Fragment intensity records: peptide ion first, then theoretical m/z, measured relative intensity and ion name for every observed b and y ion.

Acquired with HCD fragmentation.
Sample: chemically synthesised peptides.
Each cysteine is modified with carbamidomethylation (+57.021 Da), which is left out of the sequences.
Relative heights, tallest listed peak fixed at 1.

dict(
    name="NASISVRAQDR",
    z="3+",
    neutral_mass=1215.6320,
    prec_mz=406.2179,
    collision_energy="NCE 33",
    MZ=[175.119,186.087,290.146,323.175,372.709,416.225,418.204,464.254,472.767,489.242,516.283,551.802,927.501],
    I=[0.40,0.12,0.02,0.06,0.11,1.00,0.02,0.02,0.37,0.12,0.80,0.28,0.01],
    annotation=["y1","b2","y2","y5 2+","y6 2+","y7 2+","y3","b9 2+","y8 2+","y4","y9 2+","y10 2+","b9"]
)

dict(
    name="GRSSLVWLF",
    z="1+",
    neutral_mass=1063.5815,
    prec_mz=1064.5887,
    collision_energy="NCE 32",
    MZ=[214.130,279.170,301.162,501.278,600.346,786.426,899.510],
    I=[0.27,0.23,0.38,0.35,0.45,0.70,1.00],
    annotation=["b2","y2","b3","b5","b6","b7","b8"]
)

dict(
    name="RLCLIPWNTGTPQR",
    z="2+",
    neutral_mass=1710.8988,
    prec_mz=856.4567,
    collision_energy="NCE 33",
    MZ=[175.119,387.199,400.230,543.307,558.299,656.391,1053.566,1056.522,1154.614,1169.606,1211.635,1282.690,1312.683,1442.721,1537.794,1555.805],
    I=[0.54,0.11,0.18,0.15,0.09,0.66,0.14,1.00,0.09,0.17,0.10,0.11,0.35,0.11,0.16,0.28],
    annotation=["y1","y7 2+","y3","b4","y5","b5","b8","y9","b9","y10","b10","y11","b11","y12","b13","y13"]
)

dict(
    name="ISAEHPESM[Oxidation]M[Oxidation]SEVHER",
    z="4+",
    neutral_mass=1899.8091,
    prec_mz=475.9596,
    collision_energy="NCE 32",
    MZ=[175.119,201.123,221.114,270.648,304.162,335.169,378.685,441.220,452.203,455.192,500.878,525.721,540.289,543.893,567.572,569.237,596.582,633.758,669.331,682.284,750.814,756.363,815.335,903.399,1137.466,1266.509,1363.562],
    I=[0.33,0.23,0.28,0.27,0.27,0.03,0.12,0.79,0.17,0.11,0.19,0.04,0.84,0.02,0.16,0.44,0.76,0.03,0.51,1.00,0.06,0.68,0.05,0.13,0.05,0.02,0.02],
    annotation=["y1","b2","y3 2+","y4 2+","y2","y5 2+","y6 2+","y3","y7 2+","y11 3+","y12 3+","y8 2+","y4","y13 3+","y14 3+","y9 2+","y15 3+","y10 2+","y5","y11 2+","y12 2+","y6","y13 2+","y7","y9","y10","y11"]
)